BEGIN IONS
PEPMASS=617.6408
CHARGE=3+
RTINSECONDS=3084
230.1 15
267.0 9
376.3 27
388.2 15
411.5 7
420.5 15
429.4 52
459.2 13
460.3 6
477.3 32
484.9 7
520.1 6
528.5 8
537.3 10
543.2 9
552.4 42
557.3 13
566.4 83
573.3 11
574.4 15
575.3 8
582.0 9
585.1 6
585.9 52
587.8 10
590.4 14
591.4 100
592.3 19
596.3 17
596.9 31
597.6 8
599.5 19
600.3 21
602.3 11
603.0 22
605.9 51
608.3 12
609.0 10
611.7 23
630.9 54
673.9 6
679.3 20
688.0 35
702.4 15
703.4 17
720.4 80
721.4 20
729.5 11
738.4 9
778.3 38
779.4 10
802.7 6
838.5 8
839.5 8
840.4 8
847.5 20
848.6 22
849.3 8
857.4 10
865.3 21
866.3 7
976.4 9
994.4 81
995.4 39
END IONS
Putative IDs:
  (tmt)-W(diox)C(cam)AVSEHENTK(tmt), probability 90%
Modified residues: a TMT 6/10/11-plex tag on the N-terminus, dioxidation on W1, carbamidomethylation on C2 and a TMT 6/10/11-plex tag on K11 | Calculated mass: 1849.9034 Da | Error: -1.5 ppm | Cleavages seen: 9 of 10 | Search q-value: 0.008
Fragment annotation:
| m/z | ion |
|---|---|
| 376.3 | y1 |
| 429.4 | y5 2+ |
| 477.3 | y2 |
| 484.9 | y6-H2O 2+ |
| 537.3 | y7 2+ |
| 557.3 | b7-H2O 2+ |
| 566.4 | b7 2+ |
| 573.3 | y3-H2O |
| 574.4 | y3-NH3 |
| 591.4 | y3 |
| 592.3 | y3 isotope |
| 608.3 | b2 |
| 611.7 | p-H2O 3+ |
| 630.9 | b8 2+ |
| 679.3 | b3 |
| 688.0 | b9 2+ |
| 702.4 | y10 2+ or y4-H2O |
| 703.4 | y4-NH3 |
| 720.4 | y4 |
| 721.4 | y4 isotope |
| 729.5 | b10-H2O 2+ |
| 738.4 | b10 2+ |
| 778.3 | b4 |
| 779.4 | b4 isotope |
| 839.5 | y5-H2O |
| 857.4 | y5 |
| 865.3 | b5 |
| 866.3 | b5 isotope |
| 976.4 | b6-H2O |
| 994.4 | b6 |
| 995.4 | b6 isotope |

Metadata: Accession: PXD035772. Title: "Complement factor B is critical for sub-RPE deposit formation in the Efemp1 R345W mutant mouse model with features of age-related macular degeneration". In terms of species, the sample is from Mus musculus. Protein digestion was performed with trypsin. Precursors were fragmented using CID; instrument: Orbitrap Fusion Lumos. Fragment masses are of low resolution, good to about 0.5 m/z.